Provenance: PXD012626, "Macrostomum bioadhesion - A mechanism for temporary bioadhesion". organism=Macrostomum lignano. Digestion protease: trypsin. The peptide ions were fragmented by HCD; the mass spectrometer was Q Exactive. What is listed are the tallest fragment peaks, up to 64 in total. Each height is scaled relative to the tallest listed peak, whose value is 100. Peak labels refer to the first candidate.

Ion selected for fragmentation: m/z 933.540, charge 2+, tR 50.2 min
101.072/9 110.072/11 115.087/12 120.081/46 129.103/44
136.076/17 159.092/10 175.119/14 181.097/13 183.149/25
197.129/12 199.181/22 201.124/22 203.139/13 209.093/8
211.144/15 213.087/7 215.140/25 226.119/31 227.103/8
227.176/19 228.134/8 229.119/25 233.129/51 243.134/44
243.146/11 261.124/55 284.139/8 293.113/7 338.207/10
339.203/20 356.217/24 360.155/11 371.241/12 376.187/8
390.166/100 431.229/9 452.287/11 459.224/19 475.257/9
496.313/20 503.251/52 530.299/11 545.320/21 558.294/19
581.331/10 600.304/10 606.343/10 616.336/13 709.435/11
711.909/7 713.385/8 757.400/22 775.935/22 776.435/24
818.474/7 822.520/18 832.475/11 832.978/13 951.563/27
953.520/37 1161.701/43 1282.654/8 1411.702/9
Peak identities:
| m/z | ion |
|---|---|
| 1161.70 | b10 |
| 226.12 | b2-NH3 |
| 951.56 | b8 |
| 776.44 | b13^2 13C |
| 775.94 | b13^2 |
| 822.52 | b7 |
| 136.08 | Y immonium |
| 832.98 | b14^2 13C |
| 203.14 | y2 |
| 371.24 | b3 |
| 709.44 | b6 |
| 832.48 | b14^2 |
| 243.15 | b2 |
| 101.07 | Q immonium |
| 818.47 | y7 |
Match: KNKPQLLEPLPYELIA - 0.99
Mods: none | Elemental formula: C88H144N20O24 | Theoretical neutral mass: 1865.0662 Da | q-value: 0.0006 | Neutral mass: 1865.065 Da | Order taken from the database: K1-N2, P4-L6, P11-E13, I15-A16